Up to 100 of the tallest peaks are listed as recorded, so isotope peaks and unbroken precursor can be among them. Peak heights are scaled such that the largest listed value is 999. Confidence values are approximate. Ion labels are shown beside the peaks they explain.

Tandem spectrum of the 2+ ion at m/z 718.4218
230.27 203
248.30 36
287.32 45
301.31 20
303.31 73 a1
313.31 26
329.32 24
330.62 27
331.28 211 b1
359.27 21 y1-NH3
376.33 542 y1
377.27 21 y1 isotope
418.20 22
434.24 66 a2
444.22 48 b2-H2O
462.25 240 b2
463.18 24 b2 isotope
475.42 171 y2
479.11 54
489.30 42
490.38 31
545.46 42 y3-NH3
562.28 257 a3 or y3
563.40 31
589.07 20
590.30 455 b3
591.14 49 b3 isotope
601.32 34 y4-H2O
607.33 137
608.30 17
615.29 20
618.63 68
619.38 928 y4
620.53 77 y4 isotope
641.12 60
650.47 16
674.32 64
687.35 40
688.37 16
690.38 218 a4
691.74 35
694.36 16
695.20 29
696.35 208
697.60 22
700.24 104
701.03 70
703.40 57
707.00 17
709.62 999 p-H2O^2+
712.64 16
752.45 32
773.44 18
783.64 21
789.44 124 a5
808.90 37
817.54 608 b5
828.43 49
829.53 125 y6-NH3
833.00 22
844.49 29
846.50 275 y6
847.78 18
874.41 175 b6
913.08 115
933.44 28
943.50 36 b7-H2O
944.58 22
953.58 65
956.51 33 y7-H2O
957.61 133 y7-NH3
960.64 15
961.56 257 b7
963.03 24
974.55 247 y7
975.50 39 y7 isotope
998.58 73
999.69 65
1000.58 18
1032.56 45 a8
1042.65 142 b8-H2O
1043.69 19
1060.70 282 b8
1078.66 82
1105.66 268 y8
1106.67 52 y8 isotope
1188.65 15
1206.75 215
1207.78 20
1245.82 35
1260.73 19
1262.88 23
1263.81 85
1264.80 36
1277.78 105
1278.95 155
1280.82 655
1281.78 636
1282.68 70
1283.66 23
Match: (tmt)-TMQQVGSVK(tmt)
Probability correct: 99%
Runners-up: none
Elemental formula: C56[13C]8H112N14[15N]2O18S
Calculated mass: 1434.8270 Da
Mass error: +1.4 ppm
Explained intensity: 62%
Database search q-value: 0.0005
Protein match: U3 small nucleolar RNA-associated protein 18 (PAPYR_4973, A0ABQ8UPA9)
Protein positions: 338-346
Protein's organism: Paratrimastix pyriformis
Measured neutral mass: 1434.829 Da
Residues whose order the peaks leave open: Q4-V5

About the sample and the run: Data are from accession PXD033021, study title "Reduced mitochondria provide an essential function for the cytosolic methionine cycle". The sample derives from Paratrimastix pyriformis. Recorded for this sample: material: cells; tmt channels: differential centrifugation subcellular fractions (LOPIT). The peptides come from proteins digested with trypsin. Instrument and fragmentation method: Orbitrap Fusion, CID. Fragment tolerance: 0.5 m/z.